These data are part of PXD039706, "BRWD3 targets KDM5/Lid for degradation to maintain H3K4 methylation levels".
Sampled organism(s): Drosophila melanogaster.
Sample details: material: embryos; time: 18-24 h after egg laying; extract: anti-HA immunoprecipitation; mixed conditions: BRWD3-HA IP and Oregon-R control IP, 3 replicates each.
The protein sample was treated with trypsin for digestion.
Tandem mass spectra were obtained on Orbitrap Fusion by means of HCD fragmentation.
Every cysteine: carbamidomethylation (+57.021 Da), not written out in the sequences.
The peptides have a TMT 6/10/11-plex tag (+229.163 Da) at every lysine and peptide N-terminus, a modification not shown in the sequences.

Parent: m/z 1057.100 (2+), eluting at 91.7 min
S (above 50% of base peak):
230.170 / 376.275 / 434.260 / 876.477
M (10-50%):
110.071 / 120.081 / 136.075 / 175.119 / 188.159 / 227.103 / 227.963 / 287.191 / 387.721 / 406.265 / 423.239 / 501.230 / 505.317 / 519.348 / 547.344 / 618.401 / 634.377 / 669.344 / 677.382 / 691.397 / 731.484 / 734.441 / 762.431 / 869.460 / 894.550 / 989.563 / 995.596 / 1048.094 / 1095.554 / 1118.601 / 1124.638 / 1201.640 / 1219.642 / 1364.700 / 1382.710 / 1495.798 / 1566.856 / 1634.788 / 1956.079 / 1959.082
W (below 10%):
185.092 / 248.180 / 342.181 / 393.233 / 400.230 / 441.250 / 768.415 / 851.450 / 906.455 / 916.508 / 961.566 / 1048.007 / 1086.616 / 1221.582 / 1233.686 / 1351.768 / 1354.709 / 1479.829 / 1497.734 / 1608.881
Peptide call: GFISGANIETYLLEK
ID confidence: confident, 99%
Other possibilities: none found
Elemental formula: C92[13C]8H159N19[15N]2O28; Matched intensity: 70%; Observed mass: 2112.185 Da
Fragment assignments: 120.081 immonium F; 136.075 immonium Y; 230.170 whole tag; 287.191 b1+; 376.275 y1+; 406.265 a2+; 434.260 b2+; 505.317 y2+; 519.348 a3+; 547.344 b3+; 618.401 y3+; 634.377 b4+; 691.397 b5+; 731.484 y4+; 734.441 a6+; 762.431 b6+; 876.477 b7+; 894.550 y5+; 961.566 a8+; 989.563 b8+; 995.596 y6+; 1048.094 prec-H2O++; 1118.601 b9+; 1124.638 y7+; 1201.640 b10-H2O+; 1219.642 b10+; 1351.768 y9+; 1364.700 b11-H2O+; 1382.710 b11+; 1479.829 y11+; 1495.798 b12+; 1566.856 y12+; 1608.881 b13+